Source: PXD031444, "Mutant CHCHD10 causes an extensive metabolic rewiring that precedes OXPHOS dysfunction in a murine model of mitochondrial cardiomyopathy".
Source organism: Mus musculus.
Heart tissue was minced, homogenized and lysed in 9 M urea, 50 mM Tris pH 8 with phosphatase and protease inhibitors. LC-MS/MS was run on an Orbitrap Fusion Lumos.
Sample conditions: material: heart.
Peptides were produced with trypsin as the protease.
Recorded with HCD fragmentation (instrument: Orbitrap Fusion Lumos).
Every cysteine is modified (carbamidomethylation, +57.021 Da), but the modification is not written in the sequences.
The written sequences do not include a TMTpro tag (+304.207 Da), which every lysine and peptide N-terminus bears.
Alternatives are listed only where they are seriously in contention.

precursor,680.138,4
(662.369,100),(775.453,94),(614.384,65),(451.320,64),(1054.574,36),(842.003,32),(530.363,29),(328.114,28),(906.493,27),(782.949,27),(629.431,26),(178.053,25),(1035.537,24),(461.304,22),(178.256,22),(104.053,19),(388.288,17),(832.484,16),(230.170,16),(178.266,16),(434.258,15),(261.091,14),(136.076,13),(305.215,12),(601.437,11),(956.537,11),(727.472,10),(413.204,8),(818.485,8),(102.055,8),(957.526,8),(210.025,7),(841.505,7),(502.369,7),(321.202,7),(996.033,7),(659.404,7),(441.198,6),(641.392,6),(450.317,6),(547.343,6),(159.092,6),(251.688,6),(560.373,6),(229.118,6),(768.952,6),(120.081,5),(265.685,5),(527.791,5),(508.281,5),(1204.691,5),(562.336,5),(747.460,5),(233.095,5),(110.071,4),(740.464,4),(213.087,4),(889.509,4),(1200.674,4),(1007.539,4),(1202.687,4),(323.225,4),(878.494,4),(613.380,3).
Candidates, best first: {"ELDIMEPKVPDDIYK": "confident, 99%"}
Mods: only the fixed ones
Molecular formula: C105[13C]21H204N20[15N]6O36S
Theoretical neutral mass: 2716.5179 Da
Share of listed intensity explained: 76%
Bond coverage: 12 of 14
Protein: 26S proteasome non-ATPase regulatory subunit 2 (Psmd2, Q8VDM4)
Precursor neutral mass: 2716.523 Da
Stretches of unproven order: P7-K8
Fragment ions: 102.055 (immonium E) | 104.053 (immonium M) | 136.076 (immonium Y) | 213.087 (int. PD) | 229.118 (int. LD) | 233.095 (int. ME-CO) | 261.091 (int. ME) | 305.215 (tag ion) | 328.114 (int. PDD) | 434.258 (b1) | 441.198 (int. PDDI) | 451.320 (y1) | 502.369 (int. PK-CO) | 527.791 (y6(2+)) | 530.363 (int. PK) | 547.343 (b2) | 614.384 (y2) | 629.431 (int. PKV) | 641.392 (int. EPK-H2O) | 659.404 (int. EPK) | 662.369 (b3) | 727.472 (y3) | 747.460 (a4) | 775.453 (b4) | 782.949 (b8(2+)) | 832.484 (b9(2+)) | 841.505 (int. PKVPD) | 842.003 (y9(2+)) | 878.494 (a5) | 906.493 (b5) | 956.537 (int. PKVPDD) | 957.526 (y5) | 996.033 (b12(2+)) | 1007.539 (a6) | 1035.537 (b6) | 1054.574 (y6)